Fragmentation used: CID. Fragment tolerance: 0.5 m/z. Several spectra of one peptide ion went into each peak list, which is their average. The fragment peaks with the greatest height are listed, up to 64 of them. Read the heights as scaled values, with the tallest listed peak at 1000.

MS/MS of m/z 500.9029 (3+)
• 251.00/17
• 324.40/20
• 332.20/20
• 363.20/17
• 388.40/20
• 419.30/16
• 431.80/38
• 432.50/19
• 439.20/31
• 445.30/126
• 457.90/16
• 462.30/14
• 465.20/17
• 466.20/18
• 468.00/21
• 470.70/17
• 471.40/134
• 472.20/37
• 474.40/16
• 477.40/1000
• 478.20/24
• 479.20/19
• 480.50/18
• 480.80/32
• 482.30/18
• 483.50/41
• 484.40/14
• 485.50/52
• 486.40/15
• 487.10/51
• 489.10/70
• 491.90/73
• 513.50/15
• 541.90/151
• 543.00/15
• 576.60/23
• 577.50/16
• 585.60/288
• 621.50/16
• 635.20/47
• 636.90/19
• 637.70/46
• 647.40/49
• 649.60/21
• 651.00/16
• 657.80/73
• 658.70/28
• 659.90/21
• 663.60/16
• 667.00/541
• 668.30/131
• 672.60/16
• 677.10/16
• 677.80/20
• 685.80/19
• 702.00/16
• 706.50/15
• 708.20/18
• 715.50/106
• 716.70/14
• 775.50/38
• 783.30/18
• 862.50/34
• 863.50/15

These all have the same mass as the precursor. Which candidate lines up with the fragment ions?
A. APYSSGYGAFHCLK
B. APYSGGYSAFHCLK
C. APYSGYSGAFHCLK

The answer is APYSGYSGAFHCLK, option C. b and y ions with a match: 15 for A, 15 for B and 18 for C.

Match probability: 0.99
Assignments:
431.80: y8(2+)
445.30: y12(3+)
471.40: y13-18(3+)
477.40: y13(3+)
541.90: y10(2+)
585.60: y11(2+)
647.40: y5
667.00: y12(2+)
715.50: y13(2+)
775.50: y7
862.50: y8
863.50: y8 M+1